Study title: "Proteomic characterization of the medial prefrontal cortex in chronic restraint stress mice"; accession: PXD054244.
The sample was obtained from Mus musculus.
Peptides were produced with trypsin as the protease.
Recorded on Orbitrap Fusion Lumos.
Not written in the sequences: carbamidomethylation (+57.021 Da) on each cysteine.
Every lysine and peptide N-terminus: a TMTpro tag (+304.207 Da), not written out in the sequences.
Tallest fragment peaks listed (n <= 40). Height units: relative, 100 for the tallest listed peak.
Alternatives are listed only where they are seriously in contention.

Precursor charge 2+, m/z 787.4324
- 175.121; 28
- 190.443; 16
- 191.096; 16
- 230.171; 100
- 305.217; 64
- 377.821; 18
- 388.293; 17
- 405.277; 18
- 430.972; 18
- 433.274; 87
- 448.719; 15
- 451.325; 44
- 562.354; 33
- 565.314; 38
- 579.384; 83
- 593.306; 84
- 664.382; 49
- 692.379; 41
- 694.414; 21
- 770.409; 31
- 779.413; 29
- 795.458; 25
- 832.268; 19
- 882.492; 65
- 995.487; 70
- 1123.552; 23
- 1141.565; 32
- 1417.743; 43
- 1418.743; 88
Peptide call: QCVSTDQK
Reliability: high
Modifications: only the fixed ones | Calculated monoisotopic mass: 1572.8427 Da | Observed mass: 1572.850 Da | Order not fixed by the main ion series: none
Matched peaks:
- y1, 451.325
- y2, 579.384
- y3, 694.414
- y4, 795.458
- y5, 882.492
- b1, 433.274
- b2, 593.306
- b3, 692.379
- b4, 779.413
- b6, 995.487
- b7, 1123.552
- y2-NH3, 562.354
- a1, 405.277
- a2, 565.314
- a3, 664.382
- intact tag, 305.217